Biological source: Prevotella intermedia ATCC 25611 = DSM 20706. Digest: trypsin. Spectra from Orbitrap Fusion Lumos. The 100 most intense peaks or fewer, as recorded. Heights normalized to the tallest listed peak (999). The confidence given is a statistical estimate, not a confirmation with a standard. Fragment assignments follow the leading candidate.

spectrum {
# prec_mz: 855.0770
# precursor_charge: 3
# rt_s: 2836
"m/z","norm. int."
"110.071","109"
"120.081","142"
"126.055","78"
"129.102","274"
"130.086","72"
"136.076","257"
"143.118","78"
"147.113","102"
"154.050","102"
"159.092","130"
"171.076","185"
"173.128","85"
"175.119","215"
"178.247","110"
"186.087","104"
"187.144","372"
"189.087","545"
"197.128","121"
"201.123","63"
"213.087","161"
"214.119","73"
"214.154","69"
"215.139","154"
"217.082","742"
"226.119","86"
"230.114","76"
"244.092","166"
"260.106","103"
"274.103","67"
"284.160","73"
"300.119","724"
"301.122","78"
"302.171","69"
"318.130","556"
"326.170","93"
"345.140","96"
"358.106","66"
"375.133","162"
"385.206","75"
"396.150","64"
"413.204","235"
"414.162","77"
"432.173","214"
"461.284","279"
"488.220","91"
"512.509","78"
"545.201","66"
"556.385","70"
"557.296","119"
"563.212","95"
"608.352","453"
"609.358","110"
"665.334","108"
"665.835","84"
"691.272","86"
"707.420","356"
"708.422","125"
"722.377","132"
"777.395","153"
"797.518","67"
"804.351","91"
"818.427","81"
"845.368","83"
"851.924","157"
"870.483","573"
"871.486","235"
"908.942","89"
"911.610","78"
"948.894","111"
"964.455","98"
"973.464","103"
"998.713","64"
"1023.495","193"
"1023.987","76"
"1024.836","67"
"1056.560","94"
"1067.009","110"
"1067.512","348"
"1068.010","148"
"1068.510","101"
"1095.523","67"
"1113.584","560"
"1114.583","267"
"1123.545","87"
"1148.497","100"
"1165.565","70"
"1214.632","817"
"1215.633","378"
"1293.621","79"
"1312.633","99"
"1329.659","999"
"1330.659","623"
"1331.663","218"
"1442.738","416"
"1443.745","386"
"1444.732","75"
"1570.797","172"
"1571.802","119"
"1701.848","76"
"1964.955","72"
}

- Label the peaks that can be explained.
  y1 +R (175.119); y4 +GTK (461.284); y5 +F (608.352); y6 +V (707.420); y7 +Y (870.483); y8 +W (1056.560); y9 +G (1113.584); y9++ (557.296); y10 +T (1214.632); y11 +N[Deamidated] (1329.659); y11++ (665.334); y12 +L (1442.738); y13 +Q (1570.797); y14 +M (1701.848); y15++ +D (908.942); y17++ +TQ (1023.495); y18++ +S (1067.009); y19++ +I (1123.545); b2 +SE (217.082); b3 +T (318.130); y11-NH3 (1312.633); y13-NH3++ (777.395); y16-NH3++ (964.455); y20-NH3++ (1165.565); b3-H2O (300.119); b4-H2O (413.204); a2 (189.087); int IS-CO (173.128); int TI-CO (187.144); int TI-H2O (197.128); int IS (201.123); int TI (215.139); int TQ (230.114); int QD (244.092); int MQ (260.106); int N[Deamidated]TG (274.103); int TIS-H2O (284.160); int TIS (302.171); int TQD (345.140); int QDM (375.133); int STQD (432.173); int DMQL (488.220); immonium F (120.081); immonium Y (136.076); immonium W (159.092); b3-H2O isotope (301.122); y5 isotope (609.358); y11++ isotope (665.835); y6 isotope (708.422); y7 isotope (871.486); y17++ isotope (1023.987); y9 isotope (1114.583); y10 isotope (1215.633); y11 isotope (1330.659); y11 2nd isotope (1331.663); y12 isotope (1443.745); y13 isotope (1571.802)

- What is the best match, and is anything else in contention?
  SETISTQDMQLN[Deamidated]TGWYVFGTKR
Match confidence: firm
Competing matches: none

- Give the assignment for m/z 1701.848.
  The ion y14 gives the peak at m/z 1701.848; it corresponds to the last 14 residues (MQLNTGWYVFGTKR), charge 1+.

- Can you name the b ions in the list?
  b2 and b3.

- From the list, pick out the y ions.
  y1, y4, y5, y6, y7, y8, y9, y10, y11, y12, y13, y14, y15, y17, y18 and y19.